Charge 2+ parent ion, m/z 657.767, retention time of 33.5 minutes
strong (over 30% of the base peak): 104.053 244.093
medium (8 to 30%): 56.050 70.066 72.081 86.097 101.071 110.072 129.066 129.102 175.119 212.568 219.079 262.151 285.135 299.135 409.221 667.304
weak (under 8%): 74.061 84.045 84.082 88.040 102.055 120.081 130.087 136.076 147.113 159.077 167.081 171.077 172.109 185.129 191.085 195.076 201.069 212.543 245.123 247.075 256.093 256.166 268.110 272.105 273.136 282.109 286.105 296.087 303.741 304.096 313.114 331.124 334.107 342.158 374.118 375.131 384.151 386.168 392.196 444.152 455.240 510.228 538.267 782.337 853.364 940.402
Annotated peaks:
y(1): 175.119
y(2): 262.151
y(3): 409.221
y(4): 538.267
y(5): 667.304
y(6): 782.337
y(7): 853.364
y(8): 940.402
b(2): 129.066
b(3): 244.093
b(4): 375.131
y(2)-NH3: 245.123
y(3)-NH3: 392.196
b(5)-H2O: 444.152
a(2): 101.071
int SA: 159.077
int MS-CO: 191.085
int MS-H2O: 201.069
int MS: 219.079
int DM: 247.075
int GDM: 304.096
int DMS: 334.107
int DEE: 374.118
E-H2O immonium: 84.045
D immonium: 88.040
E immonium: 102.055
M immonium: 104.053
F immonium: 120.081
Suggested sequence: AGDMSADEEFSR
Reliability: 99%
Alternatives: -
Theoretical neutral mass: 1313.5194 Da; Explained intensity: 55%; Bond coverage: 10 of 11; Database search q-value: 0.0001; Precursor neutral mass: 1313.519 Da; Stretches of unproven order: A1-G2

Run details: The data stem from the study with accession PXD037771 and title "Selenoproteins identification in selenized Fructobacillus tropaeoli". The analysed material came from Fructobacillus tropaeoli. Cell-free extract separated by SEC (Superdex 200) with ICP-MS detection of Se; main peak collected, reduced (DTT), alkylated (iodoacetamide), trypsin digested on filter; nanoLC C18 90 min gradient, Q Exactive HF MS/MS. Sample conditions: strain: CRL 2034; material: cell-free extract; medium: MRSf; time: 24 h growth; extract: size-exclusion chromatography selenium peak fraction, trypsin digest. Digestion of the proteins employed trypsin. Acquisition: HCD on Q Exactive HF.